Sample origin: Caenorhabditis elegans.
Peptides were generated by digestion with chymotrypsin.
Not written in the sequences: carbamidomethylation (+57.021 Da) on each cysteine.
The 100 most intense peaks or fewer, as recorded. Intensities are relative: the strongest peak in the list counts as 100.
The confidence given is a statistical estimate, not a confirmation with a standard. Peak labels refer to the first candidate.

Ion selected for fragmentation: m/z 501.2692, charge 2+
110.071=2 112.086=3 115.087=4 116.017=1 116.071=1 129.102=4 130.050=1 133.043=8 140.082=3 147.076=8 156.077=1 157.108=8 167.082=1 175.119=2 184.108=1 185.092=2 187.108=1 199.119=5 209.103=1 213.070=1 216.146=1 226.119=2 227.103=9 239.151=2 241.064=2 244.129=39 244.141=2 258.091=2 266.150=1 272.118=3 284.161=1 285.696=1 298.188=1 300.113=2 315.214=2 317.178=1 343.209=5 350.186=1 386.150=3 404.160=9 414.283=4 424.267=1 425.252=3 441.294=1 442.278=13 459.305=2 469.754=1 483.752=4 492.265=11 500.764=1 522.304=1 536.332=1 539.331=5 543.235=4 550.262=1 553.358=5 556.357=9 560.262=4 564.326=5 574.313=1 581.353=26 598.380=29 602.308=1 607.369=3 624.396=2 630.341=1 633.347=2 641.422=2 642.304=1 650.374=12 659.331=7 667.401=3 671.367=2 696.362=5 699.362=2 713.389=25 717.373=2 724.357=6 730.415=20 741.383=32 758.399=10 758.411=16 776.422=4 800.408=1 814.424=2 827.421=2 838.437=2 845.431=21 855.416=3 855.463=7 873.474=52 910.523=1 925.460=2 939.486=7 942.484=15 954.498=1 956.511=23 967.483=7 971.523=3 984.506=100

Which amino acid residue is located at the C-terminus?
Q, glutamine.

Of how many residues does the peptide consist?
Number of residues: 8.

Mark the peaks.
147.08 = y1 +Q; 244.13 = y2 +P; 404.16 = y3 +C; 560.26 = y4 +R; 659.33 = y5 +V; 758.40 = y6 +V; 845.43 = y7 +S; 244.14 = b2 +RS; 343.21 = b3 +V; 442.28 = b4 +V; 598.38 = b5 +R; 758.41 = b6 +C; 855.46 = b7 +P; 130.05 = y1-17; 226.12 = y2-18; 227.10 = y2-17; 386.15 = y3-18; 543.24 = y4-17; 272.12 = y4-17^2+; 642.30 = y5-17; 827.42 = y7-18; 424.27 = b4-18; 425.25 = b4-17; 581.35 = b5-17; 741.38 = b6-17; 838.44 = b7-17; 216.15 = a2; 315.21 = a3; 414.28 = a4; 730.42 = a6; 492.27 = prec-18^2+; 112.09 = imm(R-17); 133.04 = imm(C(cam))

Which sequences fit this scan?
RSVVRCPQ 99%